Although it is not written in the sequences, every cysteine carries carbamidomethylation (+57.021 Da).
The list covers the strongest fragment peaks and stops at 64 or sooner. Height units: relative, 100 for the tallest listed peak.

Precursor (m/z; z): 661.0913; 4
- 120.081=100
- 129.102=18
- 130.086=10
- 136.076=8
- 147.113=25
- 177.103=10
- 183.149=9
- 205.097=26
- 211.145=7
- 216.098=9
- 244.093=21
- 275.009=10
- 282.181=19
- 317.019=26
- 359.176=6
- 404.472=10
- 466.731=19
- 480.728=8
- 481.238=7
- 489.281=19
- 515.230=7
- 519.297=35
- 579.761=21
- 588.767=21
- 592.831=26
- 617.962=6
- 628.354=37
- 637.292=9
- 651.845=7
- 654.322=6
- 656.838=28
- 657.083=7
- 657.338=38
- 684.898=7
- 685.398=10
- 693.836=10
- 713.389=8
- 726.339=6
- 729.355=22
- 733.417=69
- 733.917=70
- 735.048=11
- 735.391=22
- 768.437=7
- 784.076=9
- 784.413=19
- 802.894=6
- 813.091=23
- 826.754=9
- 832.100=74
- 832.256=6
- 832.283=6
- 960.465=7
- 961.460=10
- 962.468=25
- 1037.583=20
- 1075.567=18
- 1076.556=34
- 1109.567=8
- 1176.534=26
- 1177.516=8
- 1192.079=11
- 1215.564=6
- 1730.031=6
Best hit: FGSFMRPHSEPLAFPARPGGAGNIK
Posterior probability: 99%
Theoretical neutral mass: 2640.3383 Da; Intensity explained: 70%; Bonds covered: 13 of 24; Protein: Heat shock protein beta-7 (HSPB7, Q9UBY9); Neutral mass: 2640.336 Da
Explained peaks: 120.081 = immonium F | 129.102 = y1-18 | 130.086 = y1-17 | 147.113 = y1 | 177.103 = a2 | 183.149 = int. PL-28 | 205.097 = b2 | 211.145 = int. PL | 282.181 = int. PLA | 480.728 = b8^2 | 489.281 = y15^3 | 519.297 = y11^2 | 579.761 = b10-18^2 | 588.767 = b10^2 | 592.831 = y12^2 | 628.354 = y13^2 | 637.292 = b11^2 | 656.838 = prec-17^4 | 657.083 = prec-17^4 iso1 | 684.898 = y14^2 | 685.398 = y14^2 iso1 | 693.836 = b12^2 | 713.389 = y8 | 726.339 = b6 | 729.355 = b13^2 | 733.417 = y15^2 | 733.917 = y15^2 iso1 | 735.048 = y21^3 | 784.076 = y22^3 | 784.413 = y22^3 iso1 | 802.894 = b14^2 | 813.091 = y23^3 | 832.100 = y24^3 | 960.465 = b8 | 1037.583 = y11 | 1176.534 = b10

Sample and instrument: In terms of species, the sample is from Homo sapiens. The spectra were recorded with HCD fragmentation.